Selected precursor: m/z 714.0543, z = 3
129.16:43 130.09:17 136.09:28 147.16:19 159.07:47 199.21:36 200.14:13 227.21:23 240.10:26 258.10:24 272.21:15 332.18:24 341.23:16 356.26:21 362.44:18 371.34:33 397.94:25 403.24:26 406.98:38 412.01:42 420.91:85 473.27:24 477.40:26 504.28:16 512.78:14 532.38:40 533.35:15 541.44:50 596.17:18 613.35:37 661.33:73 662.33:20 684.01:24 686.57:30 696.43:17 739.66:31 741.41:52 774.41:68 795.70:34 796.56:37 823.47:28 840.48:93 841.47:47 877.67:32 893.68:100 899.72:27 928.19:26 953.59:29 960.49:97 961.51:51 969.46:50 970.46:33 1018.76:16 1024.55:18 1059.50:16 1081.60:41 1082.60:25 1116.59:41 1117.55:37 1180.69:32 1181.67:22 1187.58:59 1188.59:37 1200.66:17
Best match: QALRGTNVIAGVWLEEAGQK - 0.98
Elemental formula: C94H154N28O29; Precursor mass error: -1.2 ppm; Share of listed intensity explained: 61%; Protein: Plectin (Plec, Q9QXS1); Residues: 3162-3181; Organism: Mus musculus
What each peak is:
- y8, 960.49
- b8, 840.48
- b8 2+, 420.91
- y6, 661.33
- y7, 774.41
- y11, 1187.58
- b7, 741.41
- y8 isotope, 961.51
- b11 2+, 541.44
- b8 isotope, 841.47
- imm W, 159.07
- y1-H2O, 129.16
- y10, 1116.59
- b11, 1081.60
- y5, 532.38
- y11 isotope, 1188.59
- y10 isotope, 1117.55
- b7 2+, 371.34
- b12, 1180.69
- b9, 953.59
- b8-NH3, 823.47
- y4, 403.24
- b9 2+, 477.40
- b11 isotope, 1082.60
- b13 2+, 684.01
- y3, 332.18
- b12 isotope, 1181.67
- y6 isotope, 662.33
- y1, 147.16
- b10, 1024.55
- b10-NH3 2+ or b10-H2O 2+, 504.28
- y9, 1059.50
- y5 isotope, 533.35
- b10 2+, 512.78

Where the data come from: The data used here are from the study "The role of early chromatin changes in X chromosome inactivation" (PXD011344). Material from Mus musculus was analysed. Sample details: strain: TX1072 female embryonic stem cell line or derived clone; material: embryonic stem cell nuclear extract; extract: anti-FLAG immunoprecipitation, on-bead digest. Protein digestion was performed with trypsin. Fragmentation: HCD; instrument: Orbitrap Fusion. Fragment masses are of low resolution, good to about 0.5 m/z.